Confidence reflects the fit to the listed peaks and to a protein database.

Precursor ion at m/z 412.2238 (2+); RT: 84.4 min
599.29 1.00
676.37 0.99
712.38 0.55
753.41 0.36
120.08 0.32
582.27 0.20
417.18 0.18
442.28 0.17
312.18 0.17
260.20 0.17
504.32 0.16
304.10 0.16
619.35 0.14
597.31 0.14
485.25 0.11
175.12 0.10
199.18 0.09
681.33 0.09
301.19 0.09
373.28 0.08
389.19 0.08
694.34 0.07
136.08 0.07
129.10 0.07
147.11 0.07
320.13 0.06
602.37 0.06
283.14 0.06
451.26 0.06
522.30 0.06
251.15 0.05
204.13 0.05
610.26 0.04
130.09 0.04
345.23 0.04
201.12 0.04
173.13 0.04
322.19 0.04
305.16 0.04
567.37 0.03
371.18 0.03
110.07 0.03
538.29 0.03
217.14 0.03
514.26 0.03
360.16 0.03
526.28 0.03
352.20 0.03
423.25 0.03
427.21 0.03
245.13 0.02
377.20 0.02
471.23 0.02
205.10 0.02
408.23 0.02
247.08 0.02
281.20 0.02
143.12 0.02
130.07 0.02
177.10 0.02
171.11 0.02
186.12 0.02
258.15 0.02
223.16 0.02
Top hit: FGDMILK - 0.99
Elemental formula: C38H62N8O10S
Error: +2.5 ppm
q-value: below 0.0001
Species: Toxoplasma gondii
Fragment assignments: 147.11 y1+ | 260.20 y2+ | 373.28 y3+ | 504.32 y4+ | 619.35 y5+ | 676.37 y6+ | 205.10 b2+ | 320.13 b3+ | 129.10 y1-H2O+ | 130.09 y1-NH3+ | 177.10 a2+ | 304.10 internal-GDM | 360.16 internal-DMI | 417.18 internal-GDMI | 120.08 imm F

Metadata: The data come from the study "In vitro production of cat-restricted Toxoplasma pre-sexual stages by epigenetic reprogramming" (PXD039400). Species in the dataset: Homo sapiens and Toxoplasma gondii RH. Digestion protease: trypsin. Instrument for these spectra: Q Exactive HF.